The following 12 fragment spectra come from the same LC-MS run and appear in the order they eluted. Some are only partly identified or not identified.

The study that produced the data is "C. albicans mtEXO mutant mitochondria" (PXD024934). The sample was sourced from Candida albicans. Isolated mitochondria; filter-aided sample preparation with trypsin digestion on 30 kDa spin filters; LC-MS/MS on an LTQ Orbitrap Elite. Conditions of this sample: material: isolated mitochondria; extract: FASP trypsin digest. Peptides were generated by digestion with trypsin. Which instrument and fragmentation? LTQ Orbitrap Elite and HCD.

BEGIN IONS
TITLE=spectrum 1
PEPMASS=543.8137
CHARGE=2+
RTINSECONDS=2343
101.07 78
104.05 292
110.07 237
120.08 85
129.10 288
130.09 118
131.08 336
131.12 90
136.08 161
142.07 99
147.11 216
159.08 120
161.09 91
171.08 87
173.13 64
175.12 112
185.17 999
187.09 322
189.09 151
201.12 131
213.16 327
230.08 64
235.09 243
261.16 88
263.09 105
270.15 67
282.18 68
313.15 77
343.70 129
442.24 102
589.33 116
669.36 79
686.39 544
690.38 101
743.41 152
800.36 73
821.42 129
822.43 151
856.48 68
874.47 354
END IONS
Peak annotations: {"147.11": "y1 +K", "261.16": "y2 +N", "589.33": "y6", "686.39": "y7 +P", "343.70": "y7^2", "874.47": "y9 +ST", "213.16": "b2 +LV", "129.10": "y1-H2O", "130.09": "y1-NH3", "669.36": "y7-NH3", "282.18": "b3-H2O", "185.17": "a2", "131.08": "GT-CO internal", "159.08": "GT internal", "161.09": "ST-CO internal", "171.08": "ST-H2O internal", "189.09": "ST internal", "313.15": "TPGG internal"}
Proposed peptide: LVSTPGGTLNK - 99%
Modifications: none | Calculated mass: 1085.6081 Da | Explained intensity: 59% | Bonds covered: 5 of 10

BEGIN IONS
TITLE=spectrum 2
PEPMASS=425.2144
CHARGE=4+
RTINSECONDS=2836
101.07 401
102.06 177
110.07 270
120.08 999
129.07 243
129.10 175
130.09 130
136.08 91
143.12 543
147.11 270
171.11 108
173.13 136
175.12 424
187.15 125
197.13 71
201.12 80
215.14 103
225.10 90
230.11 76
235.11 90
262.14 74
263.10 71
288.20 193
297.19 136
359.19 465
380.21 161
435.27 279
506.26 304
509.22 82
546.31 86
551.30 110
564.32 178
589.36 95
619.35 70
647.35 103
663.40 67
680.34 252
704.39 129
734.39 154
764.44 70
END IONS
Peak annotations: {"175.12": "y1 +R", "288.20": "y2 +I", "435.27": "y3 +F", "564.32": "y4 +E", "764.44": "y6 +TV", "129.07": "b2 +GA", "546.31": "y4-H2O", "509.22": "b10-H2O^2", "101.07": "a2", "143.12": "AV-CO internal", "171.11": "AV internal", "173.13": "TV-CO internal", "201.12": "TV internal", "225.10": "SH internal", "102.06": "Imm-E", "110.07": "Imm-H", "120.08": "Imm-F"}
Proposed peptide: GAVSHDEHTTVEFIR - 99%
Modifications: none | Calculated mass: 1696.8169 Da | Explained intensity: 57% | Bonds covered: 6 of 14
Probable second peptide in the scan: AGTLFPDK [z=2] - y1 147.11, b3 230.11, y2 262.14, y3 359.19, y4 506.26, y5 619.35

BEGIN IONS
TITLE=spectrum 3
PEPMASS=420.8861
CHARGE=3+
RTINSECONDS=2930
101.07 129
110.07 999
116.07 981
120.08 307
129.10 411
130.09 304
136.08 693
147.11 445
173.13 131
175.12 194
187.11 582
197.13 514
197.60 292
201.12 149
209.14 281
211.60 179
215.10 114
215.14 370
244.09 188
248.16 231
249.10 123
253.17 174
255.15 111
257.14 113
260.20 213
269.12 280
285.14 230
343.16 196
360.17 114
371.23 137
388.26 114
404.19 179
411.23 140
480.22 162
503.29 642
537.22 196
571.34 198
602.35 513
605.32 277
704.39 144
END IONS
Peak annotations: {"147.11": "y1 +K", "248.16": "y2 +T", "411.23": "y3 +Y", "285.14": "b2 +HF", "211.60": "b3^2 +H", "537.22": "b4 +D", "269.12": "b4^2", "129.10": "y1-H2O", "130.09": "y1-NH3", "116.07": "y2-NH3^2", "197.60": "y3-NH3^2", "404.19": "b3-H2O", "360.17": "b6-H2O^2", "257.14": "a2", "173.13": "LS-CO internal", "201.12": "LS internal", "110.07": "Imm-H", "120.08": "Imm-F", "136.08": "Imm-Y"}
Proposed peptide: HFHDLSLYTK - 99%
Modifications: none | Calculated mass: 1259.6299 Da | Explained intensity: 54% | Bonds covered: 6 of 9

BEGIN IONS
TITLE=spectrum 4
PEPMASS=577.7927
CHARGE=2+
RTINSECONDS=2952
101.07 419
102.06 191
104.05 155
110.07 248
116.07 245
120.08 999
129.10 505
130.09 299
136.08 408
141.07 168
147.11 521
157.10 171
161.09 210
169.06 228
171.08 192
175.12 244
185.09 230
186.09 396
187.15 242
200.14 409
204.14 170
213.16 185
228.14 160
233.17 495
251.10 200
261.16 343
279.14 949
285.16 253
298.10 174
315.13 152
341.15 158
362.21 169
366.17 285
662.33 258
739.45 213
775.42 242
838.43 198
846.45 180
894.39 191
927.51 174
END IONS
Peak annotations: {"147.11": "y1 +K", "838.43": "y7", "129.10": "y1-H2O", "130.09": "y1-NH3", "171.08": "b2-H2O", "161.09": "a2", "101.07": "Imm-Q", "102.06": "Imm-E", "120.08": "Imm-F"}
Proposed peptide: STQSTENLFK - 60%

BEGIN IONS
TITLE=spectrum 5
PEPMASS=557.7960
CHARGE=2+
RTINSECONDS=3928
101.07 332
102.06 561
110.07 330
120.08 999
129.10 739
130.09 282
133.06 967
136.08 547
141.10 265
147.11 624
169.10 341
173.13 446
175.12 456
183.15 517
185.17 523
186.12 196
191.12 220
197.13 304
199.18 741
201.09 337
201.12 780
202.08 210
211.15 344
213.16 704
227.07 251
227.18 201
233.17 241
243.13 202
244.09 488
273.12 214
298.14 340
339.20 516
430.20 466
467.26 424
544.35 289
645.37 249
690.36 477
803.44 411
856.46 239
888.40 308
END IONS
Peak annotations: {"147.11": "y1 +K", "888.40": "y7", "227.18": "b2 +II", "129.10": "y1-H2O", "130.09": "y1-NH3", "199.18": "a2", "136.08": "Imm-Y"}
Proposed peptide: IINVDYSYK - 90%
Modifications: none | Calculated mass: 1113.5706 Da | Explained intensity: 20% | Bonds covered: 2 of 8

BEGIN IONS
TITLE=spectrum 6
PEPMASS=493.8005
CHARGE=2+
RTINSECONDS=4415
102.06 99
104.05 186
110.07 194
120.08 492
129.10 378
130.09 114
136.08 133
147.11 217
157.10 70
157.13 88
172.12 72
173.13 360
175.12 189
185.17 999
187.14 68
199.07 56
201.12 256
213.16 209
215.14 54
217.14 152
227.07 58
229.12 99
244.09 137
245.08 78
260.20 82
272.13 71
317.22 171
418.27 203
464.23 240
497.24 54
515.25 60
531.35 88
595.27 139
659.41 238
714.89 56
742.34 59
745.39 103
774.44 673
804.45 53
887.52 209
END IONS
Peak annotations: {"147.11": "y1 +K", "260.20": "y2 +L", "317.22": "y3 +G", "418.27": "y4 +T", "531.35": "y5 +L", "659.41": "y7 +GA", "774.44": "y8 +D", "887.52": "y9 +L", "213.16": "b2 +VL", "129.10": "y1-H2O", "130.09": "y1-NH3", "185.17": "a2", "187.14": "LT-CO internal", "201.12": "LD-CO internal", "215.14": "LT internal", "229.12": "LD internal", "244.09": "DGA internal"}
Proposed peptide: VLDGALTGLK - 99%
Modifications: none | Calculated mass: 985.5808 Da | Explained intensity: 58% | Bonds covered: 8 of 9

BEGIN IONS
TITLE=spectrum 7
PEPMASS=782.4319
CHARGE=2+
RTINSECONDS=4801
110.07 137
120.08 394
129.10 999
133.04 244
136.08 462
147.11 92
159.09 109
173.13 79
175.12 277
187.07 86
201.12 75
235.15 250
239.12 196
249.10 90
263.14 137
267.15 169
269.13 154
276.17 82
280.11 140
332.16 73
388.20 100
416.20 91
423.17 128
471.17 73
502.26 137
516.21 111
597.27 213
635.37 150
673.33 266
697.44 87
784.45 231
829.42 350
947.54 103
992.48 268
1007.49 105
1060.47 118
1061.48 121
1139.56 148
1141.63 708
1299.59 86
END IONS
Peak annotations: {"175.12": "y1 +R", "1141.63": "y10", "635.37": "y11^2 +K", "267.15": "a2", "502.26": "FKPE internal", "120.08": "Imm-F"}
Proposed peptide: FFKPETNEIVAIR - 90%
Modifications: none | Calculated mass: 1562.8457 Da | Explained intensity: 23% | Bonds covered: 3 of 12

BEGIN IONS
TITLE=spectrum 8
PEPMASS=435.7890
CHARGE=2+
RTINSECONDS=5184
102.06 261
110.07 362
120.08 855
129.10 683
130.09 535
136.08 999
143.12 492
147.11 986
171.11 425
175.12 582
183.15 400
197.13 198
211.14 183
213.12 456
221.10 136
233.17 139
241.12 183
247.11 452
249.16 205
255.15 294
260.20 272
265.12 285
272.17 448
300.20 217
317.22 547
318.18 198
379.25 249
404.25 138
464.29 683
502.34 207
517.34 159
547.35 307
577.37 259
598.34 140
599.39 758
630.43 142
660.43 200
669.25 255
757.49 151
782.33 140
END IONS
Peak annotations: {"147.11": "y1 +K", "260.20": "y2 +I", "547.35": "y5 +LSS", "660.43": "y6 +I", "757.49": "y7 +P", "379.25": "y7^2", "211.14": "b2 +IP", "129.10": "y1-H2O", "130.09": "y1-NH3", "183.15": "a2"}
Proposed peptide: IPILSSIK - 99%
Modifications: none | Calculated mass: 869.5586 Da | Explained intensity: 27% | Bonds covered: 5 of 7

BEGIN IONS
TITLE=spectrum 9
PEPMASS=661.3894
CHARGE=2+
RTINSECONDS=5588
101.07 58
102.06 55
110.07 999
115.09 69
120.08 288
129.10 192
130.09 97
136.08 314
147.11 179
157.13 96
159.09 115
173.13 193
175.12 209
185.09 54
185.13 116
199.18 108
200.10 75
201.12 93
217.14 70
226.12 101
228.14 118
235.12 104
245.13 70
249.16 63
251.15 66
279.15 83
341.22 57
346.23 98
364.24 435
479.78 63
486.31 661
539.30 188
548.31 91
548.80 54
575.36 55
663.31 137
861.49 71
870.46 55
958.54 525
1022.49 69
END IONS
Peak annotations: {"175.12": "y1 +R", "486.31": "y4 +PLT", "861.49": "y7 +FID", "958.54": "y8 +P", "479.78": "y8^2", "548.31": "y9^2 +H", "364.24": "b3 +IIH", "539.30": "y9-H2O^2", "346.23": "b3-H2O", "199.18": "a2", "217.14": "PF-CO internal", "235.12": "HP internal", "245.13": "PF internal", "251.15": "IH internal", "110.07": "Imm-H", "120.08": "Imm-F"}
Proposed peptide: IIHPFIDPLTR - 99%
Modifications: none | Calculated mass: 1320.7554 Da | Explained intensity: 62% | Bonds covered: 5 of 10

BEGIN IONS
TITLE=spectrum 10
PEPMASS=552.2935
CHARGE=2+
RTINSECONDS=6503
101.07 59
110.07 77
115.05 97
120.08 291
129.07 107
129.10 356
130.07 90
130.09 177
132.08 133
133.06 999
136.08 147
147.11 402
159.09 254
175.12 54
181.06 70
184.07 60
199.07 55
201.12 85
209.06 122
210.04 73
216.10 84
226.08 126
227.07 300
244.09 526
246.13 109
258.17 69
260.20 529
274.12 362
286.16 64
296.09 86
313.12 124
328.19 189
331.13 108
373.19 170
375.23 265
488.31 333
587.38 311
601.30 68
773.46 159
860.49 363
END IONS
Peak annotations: {"147.11": "y1 +K", "260.20": "y2 +L", "375.23": "y3 +D", "488.31": "y4 +L", "587.38": "y5 +V", "773.46": "y6 +W", "860.49": "y7 +S", "244.09": "b2 +DQ", "331.13": "b3 +S", "129.10": "y1-H2O", "130.09": "y1-NH3", "226.08": "b2-H2O", "227.07": "b2-NH3", "313.12": "b3-H2O", "216.10": "a2", "246.13": "SW-CO internal", "274.12": "SW internal", "286.16": "WV internal", "328.19": "VLD internal", "373.19": "SWV internal", "101.07": "Imm-Q", "159.09": "Imm-W"}
Proposed peptide: DQSWVLDLK - 99%
Modifications: none | Calculated mass: 1102.5659 Da | Explained intensity: 67% | Bonds covered: 7 of 8

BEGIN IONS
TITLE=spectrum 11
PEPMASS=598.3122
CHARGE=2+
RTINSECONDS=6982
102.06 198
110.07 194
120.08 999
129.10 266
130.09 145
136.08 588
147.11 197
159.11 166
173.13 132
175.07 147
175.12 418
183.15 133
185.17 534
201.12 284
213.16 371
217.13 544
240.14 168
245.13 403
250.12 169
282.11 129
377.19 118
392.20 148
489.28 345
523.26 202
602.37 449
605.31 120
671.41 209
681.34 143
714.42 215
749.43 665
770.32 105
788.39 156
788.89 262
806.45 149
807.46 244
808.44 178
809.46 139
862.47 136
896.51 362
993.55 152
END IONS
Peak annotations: {"175.12": "y1 +R", "489.28": "y4 +SIN", "602.37": "y5 +L", "749.43": "y6 +F", "896.51": "y7 +F", "993.55": "y8 +P", "282.11": "b3-H2O", "175.07": "a2", "392.20": "PFF internal", "120.08": "Imm-F"}
Proposed peptide: DSPFFLSINR - 99%
Modifications: none | Calculated mass: 1194.6033 Da | Explained intensity: 36% | Bonds covered: 6 of 9

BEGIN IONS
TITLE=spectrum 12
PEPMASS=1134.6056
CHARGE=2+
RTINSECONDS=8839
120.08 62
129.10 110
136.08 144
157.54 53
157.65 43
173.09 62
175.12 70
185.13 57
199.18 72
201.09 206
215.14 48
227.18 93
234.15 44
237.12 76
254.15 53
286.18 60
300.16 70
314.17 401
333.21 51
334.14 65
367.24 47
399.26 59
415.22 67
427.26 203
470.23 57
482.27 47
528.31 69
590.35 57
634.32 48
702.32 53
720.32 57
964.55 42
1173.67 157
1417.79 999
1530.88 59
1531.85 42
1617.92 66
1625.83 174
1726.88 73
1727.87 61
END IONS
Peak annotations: {"175.12": "y1 +R", "1173.67": "y11", "1417.79": "y13 +PF", "1530.88": "y14 +I", "1617.92": "y15 +S", "185.13": "b2 +AL", "300.16": "b3 +D", "470.23": "b5-H2O", "720.32": "b7-H2O", "215.14": "IT internal", "120.08": "Imm-F", "136.08": "Imm-Y"}
Proposed peptide: ALDSTYSIPFPSPITYGAVIR - 90%
Modifications: none | Calculated mass: 2267.1838 Da | Explained intensity: 43% | Bonds covered: 7 of 20
Probable second peptide in the scan: AEIIITPSAQYDNFISAVVSK [z=2] - b2 201.09, y2 234.15, b3 314.17, y3 333.21, b4 427.26, y6 590.35, y9 964.55, y15 1625.83, y16 1726.88